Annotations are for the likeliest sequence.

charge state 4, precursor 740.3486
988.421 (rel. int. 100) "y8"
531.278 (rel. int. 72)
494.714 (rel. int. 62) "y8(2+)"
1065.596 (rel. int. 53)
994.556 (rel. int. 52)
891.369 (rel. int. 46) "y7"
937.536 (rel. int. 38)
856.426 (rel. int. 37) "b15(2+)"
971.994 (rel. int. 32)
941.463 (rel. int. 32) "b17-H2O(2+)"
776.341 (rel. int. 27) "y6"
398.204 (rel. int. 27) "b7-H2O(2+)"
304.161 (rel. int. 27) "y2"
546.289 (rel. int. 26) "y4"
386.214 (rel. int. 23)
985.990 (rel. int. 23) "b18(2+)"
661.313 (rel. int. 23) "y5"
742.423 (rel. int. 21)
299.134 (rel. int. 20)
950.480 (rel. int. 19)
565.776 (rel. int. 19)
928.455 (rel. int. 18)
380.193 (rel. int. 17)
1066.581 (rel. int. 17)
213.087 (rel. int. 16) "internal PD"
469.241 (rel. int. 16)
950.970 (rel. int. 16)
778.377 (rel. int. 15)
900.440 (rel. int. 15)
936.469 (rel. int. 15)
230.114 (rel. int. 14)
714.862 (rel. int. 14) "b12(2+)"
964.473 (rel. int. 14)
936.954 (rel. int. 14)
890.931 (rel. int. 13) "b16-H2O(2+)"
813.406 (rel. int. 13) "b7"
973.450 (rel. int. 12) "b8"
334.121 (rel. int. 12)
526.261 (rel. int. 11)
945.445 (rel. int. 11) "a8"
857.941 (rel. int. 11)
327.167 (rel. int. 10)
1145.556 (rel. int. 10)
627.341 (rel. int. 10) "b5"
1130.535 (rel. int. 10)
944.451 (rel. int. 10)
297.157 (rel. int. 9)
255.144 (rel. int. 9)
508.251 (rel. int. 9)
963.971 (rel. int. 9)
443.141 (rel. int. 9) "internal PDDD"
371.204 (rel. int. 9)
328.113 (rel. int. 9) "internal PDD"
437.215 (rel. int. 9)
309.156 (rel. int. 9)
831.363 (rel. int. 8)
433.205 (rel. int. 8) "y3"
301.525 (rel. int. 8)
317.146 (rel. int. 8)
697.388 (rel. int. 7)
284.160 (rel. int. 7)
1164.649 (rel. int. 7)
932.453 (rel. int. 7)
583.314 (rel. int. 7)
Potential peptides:
* ELRVEGEC[+57.0215]LSVRPADSTAPDDDLEER: 99%
Modifications: carbamidomethylation on C8; Formula: C120H196N36O49S; Monoisotopic mass: 2957.3673 Da; Cleavages seen: 12 of 25; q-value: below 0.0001; Species: Streptomyces peucetius; Order not shown by the fragments: E1-E5, G6-E7, L9-R12, P13-D15, S16-A18, E25-R26

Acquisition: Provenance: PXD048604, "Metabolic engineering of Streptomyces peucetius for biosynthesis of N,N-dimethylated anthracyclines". The specimen is from Streptomyces peucetius subsp. caesius. The peptides result from digestion with trypsin. How were the spectra acquired? On Q Exactive HF, using HCD.